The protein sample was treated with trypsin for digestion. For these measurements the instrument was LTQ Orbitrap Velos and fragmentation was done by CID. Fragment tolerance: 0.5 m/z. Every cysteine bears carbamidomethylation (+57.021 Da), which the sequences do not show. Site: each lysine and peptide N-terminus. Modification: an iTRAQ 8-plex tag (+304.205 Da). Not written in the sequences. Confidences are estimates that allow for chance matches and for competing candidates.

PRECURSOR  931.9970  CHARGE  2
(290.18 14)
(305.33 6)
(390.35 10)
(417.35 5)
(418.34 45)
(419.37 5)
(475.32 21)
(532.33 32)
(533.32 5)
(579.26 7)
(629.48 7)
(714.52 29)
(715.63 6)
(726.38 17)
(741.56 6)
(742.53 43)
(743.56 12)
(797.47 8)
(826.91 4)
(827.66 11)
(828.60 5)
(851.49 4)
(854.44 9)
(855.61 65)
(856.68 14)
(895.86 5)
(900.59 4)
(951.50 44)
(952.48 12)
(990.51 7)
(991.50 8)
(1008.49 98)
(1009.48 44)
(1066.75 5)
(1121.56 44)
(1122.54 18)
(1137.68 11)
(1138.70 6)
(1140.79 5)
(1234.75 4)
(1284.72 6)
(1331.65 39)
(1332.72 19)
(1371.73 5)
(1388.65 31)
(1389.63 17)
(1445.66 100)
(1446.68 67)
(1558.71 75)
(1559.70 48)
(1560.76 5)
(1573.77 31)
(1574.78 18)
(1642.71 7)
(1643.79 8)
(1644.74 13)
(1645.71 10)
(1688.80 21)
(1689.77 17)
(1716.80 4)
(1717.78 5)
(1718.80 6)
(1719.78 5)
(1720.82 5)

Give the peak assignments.
y2 290.18, a1 390.35, b1 418.34, b1 isotope 419.37, b2 475.32, b3 532.33, b3 isotope 533.32, y5 579.26, b4 629.48, a5 714.52, y6 726.38, b5 742.53, b5 isotope 743.56, y7 797.47, a6 827.66, y8 854.44, b6 855.61, b6 isotope 856.68, y9 951.50, y9 isotope 952.48, y10-18 990.51, b8-18 or y10-17 991.50, y10 1008.49, y10 isotope 1009.48, b9 1066.75, y11 1121.56, y11 isotope 1122.54, b10 1137.68, b10 isotope 1138.70, y12 1234.75, b11 1284.72, y13 1331.65, y13 isotope 1332.72, y14 1388.65, y14 isotope 1389.63, y15 1445.66, y15 isotope 1446.68, b14 1573.77, b14 isotope 1574.78, b15 1688.80, b15 isotope 1689.77

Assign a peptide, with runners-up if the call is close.
LGGPILGPGAFSSDDR (99%)

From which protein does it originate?
Histone-lysine N-methyltransferase 2D (Kmt2d, A0A0G2JVD6, Rattus norvegicus), residues 2715 to 2730.

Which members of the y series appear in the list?
y2, y5, y6, y7, y8, y9, y10, y11, y12, y13, y14 and y15.